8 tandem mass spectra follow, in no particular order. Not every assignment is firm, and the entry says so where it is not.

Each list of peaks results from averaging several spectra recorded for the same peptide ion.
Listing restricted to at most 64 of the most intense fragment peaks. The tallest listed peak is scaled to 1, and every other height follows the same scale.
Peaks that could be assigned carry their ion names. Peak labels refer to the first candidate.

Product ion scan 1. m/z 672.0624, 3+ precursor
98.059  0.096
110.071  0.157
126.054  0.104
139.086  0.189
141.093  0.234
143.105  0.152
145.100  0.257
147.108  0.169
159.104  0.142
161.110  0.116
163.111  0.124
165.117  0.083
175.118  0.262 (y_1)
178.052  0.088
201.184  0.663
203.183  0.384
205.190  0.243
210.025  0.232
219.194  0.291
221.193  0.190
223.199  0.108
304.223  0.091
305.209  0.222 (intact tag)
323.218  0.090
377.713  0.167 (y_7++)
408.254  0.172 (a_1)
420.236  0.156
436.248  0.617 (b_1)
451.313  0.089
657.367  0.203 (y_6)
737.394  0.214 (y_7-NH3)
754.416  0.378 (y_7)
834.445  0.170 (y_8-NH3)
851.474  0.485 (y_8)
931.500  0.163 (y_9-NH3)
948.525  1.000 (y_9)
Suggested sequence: [+304.2054]-MPTK[+304.2054]PPPPSQAVR (99%)
PTMs: an iTRAQ 8-plex tag on the N-terminus and an iTRAQ 8-plex tag on K4 | Share of listed intensity explained: 48% | Bond coverage: 6 of 12 | Source protein: RGG repeats nuclear RNA binding protein B (RGGB, O23593) | Organism: Arabidopsis thaliana

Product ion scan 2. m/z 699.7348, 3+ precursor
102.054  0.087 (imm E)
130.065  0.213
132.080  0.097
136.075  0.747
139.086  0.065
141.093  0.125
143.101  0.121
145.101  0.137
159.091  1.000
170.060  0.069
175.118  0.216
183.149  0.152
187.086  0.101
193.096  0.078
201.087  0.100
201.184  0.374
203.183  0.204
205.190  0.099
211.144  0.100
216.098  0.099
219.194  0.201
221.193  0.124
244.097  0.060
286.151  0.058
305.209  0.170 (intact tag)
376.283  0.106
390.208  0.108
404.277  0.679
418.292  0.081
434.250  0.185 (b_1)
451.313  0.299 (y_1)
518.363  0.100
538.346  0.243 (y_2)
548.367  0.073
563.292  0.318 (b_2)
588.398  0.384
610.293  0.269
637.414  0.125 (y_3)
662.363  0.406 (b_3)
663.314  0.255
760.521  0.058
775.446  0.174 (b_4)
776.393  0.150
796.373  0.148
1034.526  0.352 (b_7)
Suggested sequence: [+304.2054]-EEVLGSDIAEIVSK[+304.2054] (99%)
PTMs: an iTRAQ 8-plex tag on the N-terminus and an iTRAQ 8-plex tag on K14 | Share of listed intensity explained: 25% | Bond coverage: 8 of 13 | Source protein: Chaperone protein ClpB3, chloroplastic (CLPB3, Q9LF37) | Organism: Arabidopsis thaliana

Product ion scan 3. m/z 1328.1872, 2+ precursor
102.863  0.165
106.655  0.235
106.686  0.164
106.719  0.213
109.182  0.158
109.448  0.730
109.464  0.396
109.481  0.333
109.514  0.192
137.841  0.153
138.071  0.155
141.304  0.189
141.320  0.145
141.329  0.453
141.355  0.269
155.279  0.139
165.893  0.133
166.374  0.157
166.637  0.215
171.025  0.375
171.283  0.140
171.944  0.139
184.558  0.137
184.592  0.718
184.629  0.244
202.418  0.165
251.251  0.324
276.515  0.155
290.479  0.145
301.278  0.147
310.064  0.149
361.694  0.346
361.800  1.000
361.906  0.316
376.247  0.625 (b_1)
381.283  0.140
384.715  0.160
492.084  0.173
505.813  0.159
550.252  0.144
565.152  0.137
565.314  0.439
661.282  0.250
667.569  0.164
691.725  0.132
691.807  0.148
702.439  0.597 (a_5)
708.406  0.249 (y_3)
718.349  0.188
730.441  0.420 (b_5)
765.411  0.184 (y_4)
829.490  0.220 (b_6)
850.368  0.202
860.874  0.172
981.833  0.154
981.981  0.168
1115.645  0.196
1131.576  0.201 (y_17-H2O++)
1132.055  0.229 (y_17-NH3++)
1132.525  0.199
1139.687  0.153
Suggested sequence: [+304.2054]-ATGPVVVDFWAPWC[+57.0215]GPC[+57.0215]K[+304.2054] (90%)
PTMs: an iTRAQ 8-plex tag on the N-terminus, carbamidomethylation on C14, carbamidomethylation on C17 and an iTRAQ 8-plex tag on K18 | Share of listed intensity explained: 18% | Bond coverage: 5 of 17 | Source protein: Thioredoxin M2, chloroplastic (TRXM2, Q9SEU8) | Organism: Arabidopsis thaliana

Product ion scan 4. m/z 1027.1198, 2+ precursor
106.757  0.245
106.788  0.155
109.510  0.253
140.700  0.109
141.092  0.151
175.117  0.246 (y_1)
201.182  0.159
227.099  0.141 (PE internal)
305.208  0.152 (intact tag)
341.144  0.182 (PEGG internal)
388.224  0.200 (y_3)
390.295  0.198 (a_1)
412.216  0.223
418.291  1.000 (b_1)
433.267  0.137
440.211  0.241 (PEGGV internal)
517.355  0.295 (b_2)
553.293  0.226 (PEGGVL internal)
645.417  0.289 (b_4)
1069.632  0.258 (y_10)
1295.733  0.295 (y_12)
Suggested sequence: [+304.2054]-LVAGLPEGGVLLLENVR (90%)
PTMs: an iTRAQ 8-plex tag on the N-terminus | Share of listed intensity explained: 72% | Bond coverage: 7 of 16 | Source protein: Phosphoglycerate kinase 3, cytosolic (PGK3, Q9SAJ4) | Organism: Arabidopsis thaliana

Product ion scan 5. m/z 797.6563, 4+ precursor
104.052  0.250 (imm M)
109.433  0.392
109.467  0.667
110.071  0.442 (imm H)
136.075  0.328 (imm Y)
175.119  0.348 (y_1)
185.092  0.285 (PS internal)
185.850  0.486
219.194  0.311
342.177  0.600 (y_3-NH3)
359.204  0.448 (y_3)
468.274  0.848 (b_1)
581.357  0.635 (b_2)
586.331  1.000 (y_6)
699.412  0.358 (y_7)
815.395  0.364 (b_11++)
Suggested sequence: [+304.2054]-YIPSNTFSHYDQVLDTTAMLGAVPSR (90%)
PTMs: an iTRAQ 8-plex tag on the N-terminus | Share of listed intensity explained: 76% | Bond coverage: 7 of 25 | Source protein: 5-methyltetrahydropteroyltriglutamate--homocysteine methyltransferase 2 (MS2, Q9SRV5) | Organism: Arabidopsis thaliana

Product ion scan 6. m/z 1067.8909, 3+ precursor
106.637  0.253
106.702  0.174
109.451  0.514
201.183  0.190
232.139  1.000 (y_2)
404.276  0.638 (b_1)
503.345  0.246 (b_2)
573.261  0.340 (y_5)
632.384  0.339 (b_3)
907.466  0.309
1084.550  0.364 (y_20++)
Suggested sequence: [+304.2054]-VVEVSTDPSAPSRPVDELFSVIPEDGR (60%)

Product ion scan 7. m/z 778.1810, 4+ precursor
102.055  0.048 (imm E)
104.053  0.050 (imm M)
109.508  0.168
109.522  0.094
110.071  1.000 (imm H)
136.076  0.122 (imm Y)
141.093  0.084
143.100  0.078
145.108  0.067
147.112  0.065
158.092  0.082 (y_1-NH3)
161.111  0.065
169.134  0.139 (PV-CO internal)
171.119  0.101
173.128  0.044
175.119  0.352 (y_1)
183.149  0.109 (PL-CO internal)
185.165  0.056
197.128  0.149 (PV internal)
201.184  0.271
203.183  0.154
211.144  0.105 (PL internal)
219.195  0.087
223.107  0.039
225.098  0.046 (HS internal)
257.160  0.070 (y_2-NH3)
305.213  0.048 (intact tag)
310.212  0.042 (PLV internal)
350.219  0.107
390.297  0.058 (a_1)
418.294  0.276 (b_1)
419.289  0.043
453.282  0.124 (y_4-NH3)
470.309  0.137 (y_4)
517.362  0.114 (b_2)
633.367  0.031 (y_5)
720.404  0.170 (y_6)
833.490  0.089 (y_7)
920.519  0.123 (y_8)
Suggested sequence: [+304.2054]-LVMEEEPLRPLVIGGDHSISYPVVR (90%)
PTMs: an iTRAQ 8-plex tag on the N-terminus | Share of listed intensity explained: 70% | Bond coverage: 8 of 24

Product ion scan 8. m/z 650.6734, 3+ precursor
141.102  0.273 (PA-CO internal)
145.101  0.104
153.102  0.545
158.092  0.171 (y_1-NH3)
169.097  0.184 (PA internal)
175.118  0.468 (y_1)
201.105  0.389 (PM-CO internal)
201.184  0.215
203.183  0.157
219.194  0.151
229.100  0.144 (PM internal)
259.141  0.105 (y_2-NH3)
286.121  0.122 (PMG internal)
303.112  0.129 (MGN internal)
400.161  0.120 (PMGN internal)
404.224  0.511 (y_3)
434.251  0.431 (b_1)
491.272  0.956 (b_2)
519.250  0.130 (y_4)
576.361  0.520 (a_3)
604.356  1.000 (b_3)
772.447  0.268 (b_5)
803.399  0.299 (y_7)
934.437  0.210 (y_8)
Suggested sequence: [+304.2054]-EGLPAFPMGNIDQTR (99%)
PTMs: an iTRAQ 8-plex tag on the N-terminus | Share of listed intensity explained: 85% | Bond coverage: 9 of 14 | Source protein: Ketol-acid reductoisomerase, chloroplastic (At3g58610, Q05758) | Organism: Arabidopsis thaliana

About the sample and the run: The sample is from Arabidopsis thaliana. Method used for fragmentation: HCD.